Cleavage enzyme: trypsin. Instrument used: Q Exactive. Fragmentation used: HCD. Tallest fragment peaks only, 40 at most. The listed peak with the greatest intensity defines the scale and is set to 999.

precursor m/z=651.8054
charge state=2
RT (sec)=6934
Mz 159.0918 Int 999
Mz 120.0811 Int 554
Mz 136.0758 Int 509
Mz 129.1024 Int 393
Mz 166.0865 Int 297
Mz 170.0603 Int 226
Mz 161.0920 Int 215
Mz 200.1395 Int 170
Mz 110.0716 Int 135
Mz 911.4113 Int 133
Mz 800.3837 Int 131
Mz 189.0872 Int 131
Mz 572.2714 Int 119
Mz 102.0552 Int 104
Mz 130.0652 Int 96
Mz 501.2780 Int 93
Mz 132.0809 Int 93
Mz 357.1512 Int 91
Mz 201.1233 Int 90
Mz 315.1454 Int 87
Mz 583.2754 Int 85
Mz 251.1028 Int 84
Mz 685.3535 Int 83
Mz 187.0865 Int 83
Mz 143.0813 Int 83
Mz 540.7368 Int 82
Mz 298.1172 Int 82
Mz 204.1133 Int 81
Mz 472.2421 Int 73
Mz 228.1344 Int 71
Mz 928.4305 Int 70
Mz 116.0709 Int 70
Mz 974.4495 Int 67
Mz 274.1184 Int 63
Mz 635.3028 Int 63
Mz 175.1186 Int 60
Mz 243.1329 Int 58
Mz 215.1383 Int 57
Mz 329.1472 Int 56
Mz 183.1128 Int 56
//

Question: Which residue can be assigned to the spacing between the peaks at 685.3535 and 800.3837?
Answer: Observed 115.0302, residue mass 115.0269, matched to aspartate (D).

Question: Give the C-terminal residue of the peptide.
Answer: It is phenylalanine (F).

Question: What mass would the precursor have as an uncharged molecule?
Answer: The expression (m/z − 1.00728) × 2 evaluates to 1301.596 Da.

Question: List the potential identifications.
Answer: TSWQDLKDYF (very high)

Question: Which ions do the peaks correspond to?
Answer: immonium F (120.0811), immonium Y (136.0758), immonium W (159.0918), a2 (161.0920), y1 (166.0865), b2 (189.0872), internal SW (274.1184), internal WQ (315.1454), y2 (329.1472), b3-H2O (357.1512), internal DLKD (472.2421), y4 (572.2714), y5 (685.3535), y6 (800.3837), y7-NH3 (911.4113), y7 (928.4305), b8 (974.4495)

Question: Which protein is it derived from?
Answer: RRM domain-containing protein (NEMVEDRAFT_v1g26678, A7SAJ5), residues 118 to 127.